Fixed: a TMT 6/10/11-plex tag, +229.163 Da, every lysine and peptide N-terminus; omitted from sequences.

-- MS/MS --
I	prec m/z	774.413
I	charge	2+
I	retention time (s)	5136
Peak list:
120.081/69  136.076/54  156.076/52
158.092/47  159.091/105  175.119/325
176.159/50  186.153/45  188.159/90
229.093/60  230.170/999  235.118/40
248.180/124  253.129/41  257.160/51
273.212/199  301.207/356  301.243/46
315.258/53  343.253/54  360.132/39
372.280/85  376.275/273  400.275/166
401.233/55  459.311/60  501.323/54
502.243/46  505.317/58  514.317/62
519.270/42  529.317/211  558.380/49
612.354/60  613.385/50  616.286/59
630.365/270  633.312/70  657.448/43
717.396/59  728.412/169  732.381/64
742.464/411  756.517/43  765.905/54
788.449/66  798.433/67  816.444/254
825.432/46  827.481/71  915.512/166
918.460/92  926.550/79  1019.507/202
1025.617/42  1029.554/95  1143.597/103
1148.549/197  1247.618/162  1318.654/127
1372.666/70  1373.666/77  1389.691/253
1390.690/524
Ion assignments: {"230.170": "whole tag", "301.207": "b1", "175.119": "y1", "630.365": "b4", "816.444": "b5", "529.317": "b3", "1019.507": "y8", "273.212": "a1", "1148.549": "y9", "915.512": "b6", "400.275": "b2", "1247.618": "y10", "159.091": "immonium W", "1143.597": "b8", "1029.554": "b7", "918.460": "y7", "372.280": "a2", "633.312": "y5", "798.433": "b5-H2O", "788.449": "a5", "732.381": "y6", "229.093": "int(NN)", "612.354": "b4-H2O", "616.286": "y5-NH3", "501.323": "a3", "765.905": "p-NH3++", "257.160": "y2-NH3", "158.092": "y1-NH3", "502.243": "y4-NH3", "519.270": "y4", "360.132": "int(NNM)"}
Call: AVETWVNNMVR
Assignment confidence: confident, 99%
Mods: only the fixed ones
Calculated monoisotopic mass: 1546.8129 Da
Matched intensity: 59%
Cleavages seen: 9 of 10
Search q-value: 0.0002
From protein: IP21418p (Sid, Q9VAU2)
Position in protein: 232-242
Species: Drosophila melanogaster
Neutral mass: 1546.811 Da
Order taken from the database: M9-V10

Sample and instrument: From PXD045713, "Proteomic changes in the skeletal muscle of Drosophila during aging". The sample originates from Drosophila melanogaster. Recorded for this sample: run type: fraction series; strain: w1118; material: thorax (skeletal muscle), male; mixed conditions: age 1 week and 8 weeks; fraction: 1. Proteins were digested with trypsin. The instrument was Orbitrap Fusion, and the fragmentation method was HCD.